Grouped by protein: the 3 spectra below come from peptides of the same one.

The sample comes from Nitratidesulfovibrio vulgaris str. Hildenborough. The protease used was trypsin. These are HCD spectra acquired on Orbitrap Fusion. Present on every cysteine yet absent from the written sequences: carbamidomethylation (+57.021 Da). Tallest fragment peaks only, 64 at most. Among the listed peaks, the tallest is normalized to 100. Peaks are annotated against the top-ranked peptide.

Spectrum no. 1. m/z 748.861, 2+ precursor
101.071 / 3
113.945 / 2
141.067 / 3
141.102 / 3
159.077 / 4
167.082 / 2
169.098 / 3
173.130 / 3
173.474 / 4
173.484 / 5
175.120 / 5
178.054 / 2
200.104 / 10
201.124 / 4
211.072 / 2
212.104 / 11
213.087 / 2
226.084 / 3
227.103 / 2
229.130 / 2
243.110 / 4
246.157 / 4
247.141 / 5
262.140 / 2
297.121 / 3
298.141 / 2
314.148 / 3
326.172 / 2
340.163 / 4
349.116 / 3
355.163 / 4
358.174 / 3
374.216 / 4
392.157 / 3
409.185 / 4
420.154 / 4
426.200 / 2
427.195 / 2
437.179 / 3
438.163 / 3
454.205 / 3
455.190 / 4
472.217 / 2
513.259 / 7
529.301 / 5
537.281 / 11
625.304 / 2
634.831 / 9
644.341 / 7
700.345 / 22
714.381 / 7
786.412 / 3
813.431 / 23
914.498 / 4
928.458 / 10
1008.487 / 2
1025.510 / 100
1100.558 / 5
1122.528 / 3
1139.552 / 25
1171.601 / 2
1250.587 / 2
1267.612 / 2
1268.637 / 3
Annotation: 175.12 [y1 +R] | 246.16 [y2 +A] | 374.22 [y3 +Q] | 537.28 [y4 +Y] | 700.35 [y5 +Y] | 813.43 [y6 +I] | 928.46 [y7 +D] | 1025.51 [y8 +P] | 513.26 [y8++] | 1139.55 [y9 +N] | 1267.61 [y10 +Q] | 159.08 [b2 +GT] | 358.17 [b4 +AQ] | 472.22 [b5 +N] | 229.13 [y2-NH3] | 1008.49 [y8-NH3] | 1122.53 [y9-NH3] | 1250.59 [y10-NH3] | 625.30 [y10-H2O++] | 141.07 [b2-H2O] | 212.10 [b3-H2O] | 340.16 [b4-H2O] | 454.21 [b5-H2O] | 455.19 [b5-NH3] | 200.10 [int(AQ)] | 213.09 [int(PD)] | 243.11 [int(QN)] | 314.15 [int(AQN)] | 101.07 [immonium Q]
Best hit: GTAQNPDIYYQAR, 0.99
Likely interfering peptide: DIPAGETVGGAPAVDK, charge 2, m/z 748.88; its peaks: 262.14 [y2] | 326.17 [b3] | 529.30 [y5] | 714.38 [y8] | 914.50 [y10] | 1100.56 [y12] | 1171.60 [y13]

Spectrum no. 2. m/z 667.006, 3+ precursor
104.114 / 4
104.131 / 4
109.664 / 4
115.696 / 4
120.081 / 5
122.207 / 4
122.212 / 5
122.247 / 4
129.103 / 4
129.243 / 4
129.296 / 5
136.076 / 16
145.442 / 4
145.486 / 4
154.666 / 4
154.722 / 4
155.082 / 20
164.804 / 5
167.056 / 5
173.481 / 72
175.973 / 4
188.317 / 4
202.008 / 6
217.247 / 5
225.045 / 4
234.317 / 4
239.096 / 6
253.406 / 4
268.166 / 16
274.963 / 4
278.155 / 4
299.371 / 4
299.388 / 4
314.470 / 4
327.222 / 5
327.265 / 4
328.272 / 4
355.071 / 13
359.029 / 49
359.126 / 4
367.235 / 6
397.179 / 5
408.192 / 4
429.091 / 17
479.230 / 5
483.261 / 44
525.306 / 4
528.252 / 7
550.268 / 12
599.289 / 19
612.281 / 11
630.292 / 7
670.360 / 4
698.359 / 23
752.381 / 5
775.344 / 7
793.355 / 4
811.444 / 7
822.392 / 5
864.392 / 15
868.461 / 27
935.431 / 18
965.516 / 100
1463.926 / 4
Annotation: 278.16 [y2 +MK] | 528.25 [y4 +SY] | 599.29 [y5 +A] | 698.36 [y6 +V] | 811.44 [y7 +I] | 868.46 [y8 +G] | 965.52 [y9 +P] | 483.26 [y9++] | 630.29 [b6] | 793.36 [b7 +Y] | 864.39 [b8 +A] | 935.43 [b9 +A] | 129.10 [y1-H2O] | 612.28 [b6-H2O] | 775.34 [b7-H2O] | 155.08 [int(PG)] | 268.17 [int(AVP)] | 367.24 [int(VPGI)] | 408.19 [int(PFY)] | 479.23 [int(PFYA)] | 525.31 [int(PGIVAS)] | 550.27 [int(PFYAA)] | 120.08 [immonium F] | 136.08 [immonium Y]
Best hit: EAANPFYAAVPGIVASYMK, 0.99

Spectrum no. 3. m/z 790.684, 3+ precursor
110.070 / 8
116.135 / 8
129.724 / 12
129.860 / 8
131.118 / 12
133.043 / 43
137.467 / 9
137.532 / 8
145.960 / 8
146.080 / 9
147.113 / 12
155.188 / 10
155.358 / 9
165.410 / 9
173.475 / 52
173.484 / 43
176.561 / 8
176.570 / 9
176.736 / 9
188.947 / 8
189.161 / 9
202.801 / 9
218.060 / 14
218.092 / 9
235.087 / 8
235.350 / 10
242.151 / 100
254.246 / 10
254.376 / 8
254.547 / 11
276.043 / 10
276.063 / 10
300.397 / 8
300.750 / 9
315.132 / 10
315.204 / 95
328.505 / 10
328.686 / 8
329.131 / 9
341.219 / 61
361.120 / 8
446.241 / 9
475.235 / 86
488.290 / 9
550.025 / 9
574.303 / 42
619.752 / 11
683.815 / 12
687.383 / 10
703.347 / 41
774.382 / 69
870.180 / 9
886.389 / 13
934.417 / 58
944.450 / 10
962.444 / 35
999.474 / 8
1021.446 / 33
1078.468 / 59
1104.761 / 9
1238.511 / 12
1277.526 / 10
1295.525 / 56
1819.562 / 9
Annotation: 147.11 [y1 +K] | 315.20 [y3 +PA] | 475.24 [y4 +C] | 574.30 [y5 +V] | 703.35 [y6 +E] | 774.38 [y7 +A] | 934.42 [y8 +C] | 1021.45 [y9 +S] | 1078.47 [y10 +G] | 1238.51 [y11 +C] | 619.75 [y11++] | 1295.53 [y12 +G] | 242.15 [b2 +IQ] | 341.22 [b3 +V] | 488.29 [b4 +F] | 687.38 [b6 +AQ] | 962.44 [b8 +DC] | 218.06 [int(GC)] | 276.06 [int(DC)] | 315.13 [int(AQD)] | 329.13 [int(CPA)] | 361.12 [int(CAE)] | 446.24 [int(QVFA)] | 133.04 [immonium C(cam)]
Best hit: IQVFAQDCLGCGSCAEVCPAK, 0.99

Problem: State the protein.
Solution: Pyruvate:ferredoxin oxidoreductase (poR, Q726T1).

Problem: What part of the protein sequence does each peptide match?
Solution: GTAQNPDIYYQAR (217-229), EAANPFYAAVPGIVASYMK (230-248), IQVFAQDCLGCGSCAEVCPAK (737-757).

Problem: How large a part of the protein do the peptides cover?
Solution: 53 of 1215 residues covered (4%).